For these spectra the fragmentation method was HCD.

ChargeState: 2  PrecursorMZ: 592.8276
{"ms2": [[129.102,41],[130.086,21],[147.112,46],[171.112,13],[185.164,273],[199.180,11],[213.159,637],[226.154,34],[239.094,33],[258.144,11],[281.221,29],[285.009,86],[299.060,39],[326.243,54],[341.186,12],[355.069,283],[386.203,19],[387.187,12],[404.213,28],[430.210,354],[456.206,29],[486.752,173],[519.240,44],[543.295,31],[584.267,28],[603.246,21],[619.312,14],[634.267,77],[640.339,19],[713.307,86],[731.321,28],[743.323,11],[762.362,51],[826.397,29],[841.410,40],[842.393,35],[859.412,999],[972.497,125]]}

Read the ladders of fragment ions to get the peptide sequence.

At charge 2+, a precursor m/z of 592.8276 gives a neutral mass of 1183.641 Da.

y ladder (C-terminus first), start = water + proton (19.018):
y1 147.112: +128.094 = K
y3 404.213: +257.101 = a mass that would fit A + W, or C(+57.02) + P, or E + Q
y4 519.240: +115.027 = D
y5 634.267: +115.027 = D
y6 762.362: +128.095 = K
y7 859.412: +97.050 = P
y8 972.497: +113.085 = L/I
Between the last y ion and the whole peptide (MH+): 212.15 = a mass that would fit L/I + V

b ladder, starting at 1.007 for a proton, read from the N-terminus:
b2 213.159: +212.152 = a mass that would fit L/I + V
b3 326.243: +113.084 = L/I

The steps fix [212.152]LPKDD[257.101]K, where a mass stands for residues that they leave open. L stands for leucine or isoleucine, which have the same mass.

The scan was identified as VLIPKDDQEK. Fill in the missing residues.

212.152 = VL (calculated 212.152)
257.101 = QE (calculated 257.101)
Its calculated mass is 1183.645 Da, and the precursor gives 1183.641.

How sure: very high, 99%
Peaks accounted for: 129.102 (y1-H2O), 130.086 (y1-NH3), 147.112 (y1), 185.164 (a2), 213.159 (b2), 226.154 (int(PK)), 258.144 (y2-H2O), 326.243 (b3), 386.203 (y3-H2O), 387.187 (y3-NH3), 404.213 (y3), 430.210 (y7++), 456.206 (int(PKDD)), 486.752 (y8++), 519.240 (y4), 543.295 (y9++), 584.267 (int(PKDDQ)), 634.267 (y5), 713.307 (int(PKDDQE)), 762.362 (y6), 841.410 (y7-H2O), 842.393 (y7-NH3), 859.412 (y7), 972.497 (y8)